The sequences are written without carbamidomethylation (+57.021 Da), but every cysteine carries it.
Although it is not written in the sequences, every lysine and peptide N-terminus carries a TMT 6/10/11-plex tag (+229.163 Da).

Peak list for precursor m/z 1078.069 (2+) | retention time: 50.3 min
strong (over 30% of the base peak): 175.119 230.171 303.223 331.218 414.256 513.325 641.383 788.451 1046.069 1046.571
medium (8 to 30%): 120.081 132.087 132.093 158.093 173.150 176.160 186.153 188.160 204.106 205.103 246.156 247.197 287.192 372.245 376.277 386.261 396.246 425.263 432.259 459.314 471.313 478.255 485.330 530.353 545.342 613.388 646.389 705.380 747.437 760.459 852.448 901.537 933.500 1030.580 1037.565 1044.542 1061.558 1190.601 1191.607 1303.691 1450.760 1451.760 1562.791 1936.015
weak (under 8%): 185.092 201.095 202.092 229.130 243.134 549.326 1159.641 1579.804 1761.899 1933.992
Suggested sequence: TM(+15.99)VQFLEQGETTLSVAR (confident, 99%)
Mods: oxidation on M2
Calculated monoisotopic mass: 2154.1194 Da
Order taken from the database: V3-Q4, G9-E10, S14-V15
Identified fragments: [(120.081, "imm F"), (158.093, "y1-NH3"), (175.119, "y1"), (229.130, "y2-NH3"), (230.171, "intact tag"), (246.156, "y2"), (303.223, "a1"), (331.218, "b1"), (414.256, "b2-CH4SO"), (432.259, "y4"), (478.255, "b2"), (513.325, "b3-CH4SO"), (545.342, "y5"), (549.326, "a3"), (641.383, "b4-CH4SO"), (646.389, "y6"), (705.380, "b4"), (747.437, "y7"), (788.451, "b5-CH4SO"), (852.448, "b5"), (901.537, "b6-CH4SO"), (933.500, "y9"), (1030.580, "b7-CH4SO"), (1044.542, "y10-NH3"), (1046.069, "prec-CH4SO 2+"), (1046.571, "prec-CH4SO 2+ 13C"), (1061.558, "y10"), (1190.601, "y11"), (1191.607, "y11 13C"), (1303.691, "y12"), (1450.760, "y13"), (1451.760, "y13 13C")]

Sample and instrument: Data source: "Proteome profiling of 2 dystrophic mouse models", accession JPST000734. The biological material was derived from Mus musculus. Conditions of this sample: strain: C57BL/6 background; material: tibialis anterior muscle; health: mixed: healthy and Duchenne muscular dystrophy models; time: 80 weeks of age; multiplexed genotypes: wild type, mdx, mdx52 (3 mice each); fraction: IEF fraction 54. enzyme=trypsin. Measured on Q Exactive (HCD).